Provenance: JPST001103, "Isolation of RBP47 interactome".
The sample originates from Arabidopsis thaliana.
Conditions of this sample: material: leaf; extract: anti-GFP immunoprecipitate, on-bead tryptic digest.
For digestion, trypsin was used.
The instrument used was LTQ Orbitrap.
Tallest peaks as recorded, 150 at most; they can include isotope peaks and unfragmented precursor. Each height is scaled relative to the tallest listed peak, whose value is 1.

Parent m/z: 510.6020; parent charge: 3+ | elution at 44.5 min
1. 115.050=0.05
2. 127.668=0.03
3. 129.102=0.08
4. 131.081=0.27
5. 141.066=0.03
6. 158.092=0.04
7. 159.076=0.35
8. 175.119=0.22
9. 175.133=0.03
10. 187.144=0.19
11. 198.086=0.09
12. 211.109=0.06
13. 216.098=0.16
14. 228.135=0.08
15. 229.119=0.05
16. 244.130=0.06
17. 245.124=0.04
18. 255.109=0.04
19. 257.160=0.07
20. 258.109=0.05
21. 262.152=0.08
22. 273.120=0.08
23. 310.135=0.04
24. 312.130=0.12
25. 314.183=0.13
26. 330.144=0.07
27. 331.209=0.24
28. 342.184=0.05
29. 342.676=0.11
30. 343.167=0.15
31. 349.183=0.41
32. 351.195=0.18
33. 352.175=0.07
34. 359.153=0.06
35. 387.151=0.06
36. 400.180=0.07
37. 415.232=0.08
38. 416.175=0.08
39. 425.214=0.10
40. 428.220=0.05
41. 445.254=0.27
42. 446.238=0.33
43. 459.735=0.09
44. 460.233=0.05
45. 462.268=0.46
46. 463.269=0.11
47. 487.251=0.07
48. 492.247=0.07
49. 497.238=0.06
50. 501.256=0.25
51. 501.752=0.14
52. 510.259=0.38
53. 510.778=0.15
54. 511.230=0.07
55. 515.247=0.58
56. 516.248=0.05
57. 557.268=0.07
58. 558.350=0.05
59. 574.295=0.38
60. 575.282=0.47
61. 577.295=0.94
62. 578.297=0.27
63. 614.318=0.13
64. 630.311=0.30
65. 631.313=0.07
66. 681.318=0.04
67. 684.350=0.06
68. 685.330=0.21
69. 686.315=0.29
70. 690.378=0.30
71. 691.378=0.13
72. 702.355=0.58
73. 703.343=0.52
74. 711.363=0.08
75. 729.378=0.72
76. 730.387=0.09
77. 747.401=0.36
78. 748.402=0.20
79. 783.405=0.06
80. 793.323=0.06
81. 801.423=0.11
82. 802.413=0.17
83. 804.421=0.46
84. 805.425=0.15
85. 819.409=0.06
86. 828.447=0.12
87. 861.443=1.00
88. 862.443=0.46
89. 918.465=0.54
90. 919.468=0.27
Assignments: 175.119 is y1, 331.209 is y3, 445.254 is y4, 574.295 is y5, 702.355 is y6, 801.423 is y7, 630.311 is b6, 729.378 is b7, 828.447 is b8, 158.092 is y1-NH3, 257.160 is y2-NH3, 314.183 is y3-NH3, 557.268 is y5-NH3, 684.350 is y6-H2O, 685.330 is y6-NH3, 342.676 is y6-H2O^2+, 343.167 is y6-NH3^2+, 783.405 is y7-H2O, 711.363 is b7-H2O, 187.144 is a2, 387.151 is internal-DDGV, 400.180 is internal-ENGV, 416.175 is internal-KDDG, 631.313 is b6 iso1, 730.387 is b7 iso1
Proposed sequence: TLKDDGVVQENGVR, probability 99%
Calculated mass: 1528.7845 Da | Precursor mass error: -0.2 ppm | Bond coverage: 7 of 13 | Measured neutral mass: 1528.784 Da | Order not fixed by the main ion series: T1-G6, G12-V13
Probably co-isolated: TGGGGLDLSSR [z=2] - 159.076 is b2, 216.098 is b3, 262.152 is y2, 273.120 is b4, 330.144 is b5, 349.183 is y3, 462.268 is y4, 577.295 is y5, 690.378 is y6, 747.401 is y7, 804.421 is y8, 861.443 is y9, 918.465 is y10